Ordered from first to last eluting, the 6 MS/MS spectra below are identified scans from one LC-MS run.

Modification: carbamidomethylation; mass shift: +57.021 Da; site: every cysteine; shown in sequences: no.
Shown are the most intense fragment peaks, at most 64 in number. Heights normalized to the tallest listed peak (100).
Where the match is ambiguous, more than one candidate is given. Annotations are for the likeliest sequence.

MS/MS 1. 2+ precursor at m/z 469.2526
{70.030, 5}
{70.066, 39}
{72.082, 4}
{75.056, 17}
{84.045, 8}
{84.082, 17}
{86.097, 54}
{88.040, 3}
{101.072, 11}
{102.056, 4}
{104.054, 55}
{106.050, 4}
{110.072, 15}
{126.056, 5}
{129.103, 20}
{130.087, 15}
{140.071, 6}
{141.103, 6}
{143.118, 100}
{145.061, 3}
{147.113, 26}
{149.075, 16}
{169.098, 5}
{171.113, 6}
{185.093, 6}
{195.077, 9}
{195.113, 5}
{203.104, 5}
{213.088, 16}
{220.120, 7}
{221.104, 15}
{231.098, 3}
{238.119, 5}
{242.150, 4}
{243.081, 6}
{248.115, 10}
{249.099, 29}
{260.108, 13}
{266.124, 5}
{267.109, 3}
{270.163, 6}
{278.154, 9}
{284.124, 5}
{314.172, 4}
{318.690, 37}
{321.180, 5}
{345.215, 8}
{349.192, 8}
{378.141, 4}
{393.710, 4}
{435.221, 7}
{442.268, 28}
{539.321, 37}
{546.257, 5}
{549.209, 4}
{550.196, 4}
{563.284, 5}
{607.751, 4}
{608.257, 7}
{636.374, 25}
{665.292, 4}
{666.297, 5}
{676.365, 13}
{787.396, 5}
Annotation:
70.07  Imm-P
84.05  Imm-E-H2O
84.08  Imm-K-NH3
102.06  a1
129.10  y1-H2O
130.09  y1-NH3
147.11  y1
203.10  a2
213.09  b2-H2O
231.10  b2
270.16  y5²⁺
284.12  b3-H2O
318.69  y6²⁺
345.22  y3
442.27  y4
539.32  y5
636.37  y6
Rank 1: ETAPPPPTK
Confidence in the match: 0.99
Not ruled out: nothing close

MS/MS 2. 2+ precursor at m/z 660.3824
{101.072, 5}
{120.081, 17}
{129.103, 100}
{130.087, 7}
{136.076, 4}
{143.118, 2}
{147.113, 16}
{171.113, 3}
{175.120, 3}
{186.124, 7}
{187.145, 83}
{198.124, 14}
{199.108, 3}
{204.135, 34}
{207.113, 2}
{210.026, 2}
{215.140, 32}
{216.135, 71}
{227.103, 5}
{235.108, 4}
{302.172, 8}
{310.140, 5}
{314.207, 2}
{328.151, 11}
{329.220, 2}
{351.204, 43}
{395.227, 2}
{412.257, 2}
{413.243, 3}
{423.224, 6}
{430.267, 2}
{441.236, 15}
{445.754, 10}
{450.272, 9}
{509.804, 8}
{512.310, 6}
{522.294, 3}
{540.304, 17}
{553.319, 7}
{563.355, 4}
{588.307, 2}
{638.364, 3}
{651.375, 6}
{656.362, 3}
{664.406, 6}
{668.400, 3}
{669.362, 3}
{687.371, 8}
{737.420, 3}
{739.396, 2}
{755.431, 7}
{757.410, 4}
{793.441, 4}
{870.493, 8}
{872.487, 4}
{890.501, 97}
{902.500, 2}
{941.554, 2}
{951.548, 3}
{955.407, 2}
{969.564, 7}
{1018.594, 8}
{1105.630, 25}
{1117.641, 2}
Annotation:
120.08  Imm-F
129.10  y1-H2O
130.09  y1-NH3
147.11  y1
186.12  y2-H2O
187.15  a2
198.12  internal SK-H2O
199.11  internal PE-CO
204.14  y2
215.14  b2
216.14  internal SK
227.10  internal PE
302.17  b3
310.14  internal PET-H2O
314.21  internal TLV
328.15  internal PET
329.22  internal LSK
351.20  y3
412.26  b4-H2O
413.24  b4-NH3
430.27  b4
441.24  internal PETL
445.75  y8²⁺
450.27  y4
509.80  y9²⁺
540.30  internal PETLV
553.32  y10²⁺
563.36  y5
651.38  p-H2O²⁺
656.36  b6
664.41  y6
687.37  internal PETLVF
739.40  b7-H2O
757.41  b7
793.44  y7
870.49  b8
872.49  y8-H2O
890.50  y8
951.55  b9-H2O
969.56  b9
1018.59  y9
1105.63  y10
Rank 1: TLSKPETLVFGK
Confidence in the match: 0.99
Not ruled out: nothing close

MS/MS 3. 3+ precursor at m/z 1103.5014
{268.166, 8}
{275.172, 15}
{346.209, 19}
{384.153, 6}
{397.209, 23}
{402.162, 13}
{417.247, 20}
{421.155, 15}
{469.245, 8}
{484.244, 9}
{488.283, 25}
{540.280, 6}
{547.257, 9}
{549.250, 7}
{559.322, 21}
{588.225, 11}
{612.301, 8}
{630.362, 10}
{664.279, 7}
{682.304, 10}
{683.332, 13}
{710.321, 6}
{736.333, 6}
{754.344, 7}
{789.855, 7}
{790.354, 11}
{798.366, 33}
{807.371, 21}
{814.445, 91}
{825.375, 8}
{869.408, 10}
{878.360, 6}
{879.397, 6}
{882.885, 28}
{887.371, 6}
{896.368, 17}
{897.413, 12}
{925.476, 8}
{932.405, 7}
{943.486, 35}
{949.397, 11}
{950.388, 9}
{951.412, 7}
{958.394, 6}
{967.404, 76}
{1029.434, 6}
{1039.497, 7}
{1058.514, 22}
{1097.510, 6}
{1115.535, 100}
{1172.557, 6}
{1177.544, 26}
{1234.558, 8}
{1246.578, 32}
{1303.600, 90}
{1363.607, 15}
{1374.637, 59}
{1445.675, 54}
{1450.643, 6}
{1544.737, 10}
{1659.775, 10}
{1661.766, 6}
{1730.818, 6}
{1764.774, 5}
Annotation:
268.17  internal PIG
275.17  y3
346.21  y4
397.21  internal PIGE
417.25  y5
421.16  b3
469.25  internal PSAAAA
484.24  internal PIGES
488.28  y6
549.25  b4
559.32  y7
630.36  y8
664.28  b5
682.30  b12²⁺
736.33  internal PYKDTM
789.86  b15²⁺
790.35  b15²⁺ iso1
814.45  y10
825.38  b16²⁺
878.36  b7-H2O
882.89  b17²⁺
896.37  b7
925.48  y11-H2O
943.49  y11
949.40  b8-H2O
950.39  b8-NH3
967.40  b8
1058.51  y12
1097.51  p-H2O³⁺
1115.54  y13
1177.54  b10
1234.56  b11
1246.58  y14
1303.60  y15
1363.61  b12
1374.64  y16
1445.68  y17
1450.64  b13
1544.74  y18
1659.78  y19
1730.82  y20
1764.77  b17
Rank 1: CPYKDTMAPIGESGAADVAAGMGDEPSAAAAAGAK
Confidence in the match: 0.99
Not ruled out: nothing close

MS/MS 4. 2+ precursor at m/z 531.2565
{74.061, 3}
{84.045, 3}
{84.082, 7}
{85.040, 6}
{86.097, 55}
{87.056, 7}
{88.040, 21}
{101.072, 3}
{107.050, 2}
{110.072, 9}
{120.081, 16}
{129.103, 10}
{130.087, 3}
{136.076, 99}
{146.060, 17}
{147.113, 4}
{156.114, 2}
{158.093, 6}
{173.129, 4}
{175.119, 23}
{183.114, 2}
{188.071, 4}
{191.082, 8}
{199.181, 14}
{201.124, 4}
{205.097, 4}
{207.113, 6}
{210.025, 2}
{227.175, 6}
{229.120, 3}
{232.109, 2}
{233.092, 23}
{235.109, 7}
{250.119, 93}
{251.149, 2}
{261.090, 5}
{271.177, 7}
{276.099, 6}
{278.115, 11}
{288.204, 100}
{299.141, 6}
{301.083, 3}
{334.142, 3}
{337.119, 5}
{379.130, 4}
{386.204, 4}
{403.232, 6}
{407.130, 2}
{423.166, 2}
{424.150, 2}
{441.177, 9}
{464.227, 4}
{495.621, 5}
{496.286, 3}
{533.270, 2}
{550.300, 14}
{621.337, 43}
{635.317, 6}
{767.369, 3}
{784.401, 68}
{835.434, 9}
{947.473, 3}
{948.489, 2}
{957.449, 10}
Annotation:
86.10  Imm-L/I
87.06  a1
88.04  Imm-D
120.08  Imm-F
136.08  Imm-Y
158.09  y1-NH3
175.12  y1
201.12  internal DL-CO
207.11  internal YA-CO
229.12  internal DL
235.11  internal YA
250.12  a2
261.09  b2-NH3
271.18  y2-NH3
278.12  b2
288.20  y2
334.14  internal AFD
386.20  y3-NH3
403.23  y3
423.17  b3-H2O
424.15  b3-NH3
441.18  b3
533.27  y4-NH3
550.30  y4
621.34  y5
767.37  y6-NH3
784.40  y6
947.47  y7
Rank 1: NYYAFDLR
Confidence in the match: 0.99
Not ruled out: nothing close

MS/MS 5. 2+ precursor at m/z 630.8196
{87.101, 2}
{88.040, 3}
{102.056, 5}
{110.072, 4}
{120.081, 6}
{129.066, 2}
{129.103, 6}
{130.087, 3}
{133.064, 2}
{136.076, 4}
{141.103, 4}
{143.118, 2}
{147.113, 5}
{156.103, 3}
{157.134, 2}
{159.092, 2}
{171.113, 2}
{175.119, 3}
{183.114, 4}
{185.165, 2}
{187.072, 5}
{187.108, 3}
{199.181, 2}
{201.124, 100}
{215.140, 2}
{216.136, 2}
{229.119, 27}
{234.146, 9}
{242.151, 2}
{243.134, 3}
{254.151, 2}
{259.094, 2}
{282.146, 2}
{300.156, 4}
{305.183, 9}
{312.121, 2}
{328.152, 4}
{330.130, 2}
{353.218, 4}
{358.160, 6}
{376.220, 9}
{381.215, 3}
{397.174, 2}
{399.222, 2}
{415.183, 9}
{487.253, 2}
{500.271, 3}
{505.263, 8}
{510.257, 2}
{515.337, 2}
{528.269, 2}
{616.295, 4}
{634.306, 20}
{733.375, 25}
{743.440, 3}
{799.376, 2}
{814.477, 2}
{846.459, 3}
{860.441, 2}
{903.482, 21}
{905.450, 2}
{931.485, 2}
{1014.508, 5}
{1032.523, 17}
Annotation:
88.04  a1
102.06  Imm-E
129.10  y1-H2O
130.09  y1-NH3
143.12  internal GL-CO
147.11  y1
171.11  internal GL
187.07  internal EG
201.12  a2
215.14  internal IE-CO
216.14  y2-H2O
229.12  b2
234.15  y2
243.13  internal IE
259.09  internal EE
282.15  internal IEG-H2O
300.16  internal IEG
305.18  y3
312.12  internal EEA-H2O
330.13  internal EEA
358.16  b3
376.22  y4
397.17  b4-H2O
399.22  internal EGLV
415.18  b4
487.25  y5-H2O
500.27  a5
505.26  y5
510.26  b5-H2O
528.27  b5
616.30  y6-H2O
634.31  y6
733.38  y7
846.46  y8
903.48  y9
1014.51  y10-H2O
1032.52  y10
Rank 1: DIEGLVEEAASK
Confidence in the match: 0.99
Not ruled out: nothing close

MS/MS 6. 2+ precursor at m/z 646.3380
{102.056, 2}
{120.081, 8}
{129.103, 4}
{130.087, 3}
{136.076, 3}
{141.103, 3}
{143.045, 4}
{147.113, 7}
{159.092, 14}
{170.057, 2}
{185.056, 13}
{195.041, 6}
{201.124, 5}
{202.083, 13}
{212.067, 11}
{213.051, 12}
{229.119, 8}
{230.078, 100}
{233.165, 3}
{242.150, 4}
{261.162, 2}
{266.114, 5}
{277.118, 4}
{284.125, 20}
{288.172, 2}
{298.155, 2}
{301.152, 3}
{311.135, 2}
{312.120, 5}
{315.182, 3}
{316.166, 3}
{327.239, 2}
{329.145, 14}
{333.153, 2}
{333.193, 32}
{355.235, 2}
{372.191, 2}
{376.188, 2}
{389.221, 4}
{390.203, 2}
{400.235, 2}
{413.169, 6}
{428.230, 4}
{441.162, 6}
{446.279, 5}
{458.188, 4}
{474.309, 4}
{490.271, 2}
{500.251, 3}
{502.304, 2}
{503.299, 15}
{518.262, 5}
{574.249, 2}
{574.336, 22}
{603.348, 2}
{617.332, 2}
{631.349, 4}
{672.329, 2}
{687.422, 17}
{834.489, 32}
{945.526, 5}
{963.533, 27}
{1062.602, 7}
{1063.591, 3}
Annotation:
102.06  Imm-E
120.08  Imm-F
129.10  y1-H2O
130.09  y1-NH3
147.11  y1
159.09  Imm-W
201.12  internal VE-CO
202.08  a2
212.07  b2-H2O
213.05  b2-NH3
229.12  internal VE
230.08  b2
233.17  internal FI-CO
242.15  internal IAG
261.16  internal FI
277.12  internal EF
301.15  a3
311.14  b3-H2O
312.12  b3-NH3
315.18  y2-H2O
316.17  y2-NH3
329.15  b3
333.19  y2
355.24  internal IAGL
372.19  internal EFI-H2O
376.19  internal VEF
389.22  internal FIAG
390.20  internal EFI
428.23  internal AGLW
441.16  b4-NH3
446.28  y3
458.19  b4
503.30  y4
574.34  y5
687.42  y6
834.49  y7
945.53  y8-H2O
963.53  y8
1062.60  y9
Rank 1: DNVEFIAGLWK
Confidence in the match: 0.99
Not ruled out: nothing close

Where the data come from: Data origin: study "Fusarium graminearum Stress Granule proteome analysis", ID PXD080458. In terms of species, the sample is from Fusarium graminearum. Sample details: extract: stress granule-enriched fraction. The sample was digested using trypsin. Run on Q Exactive.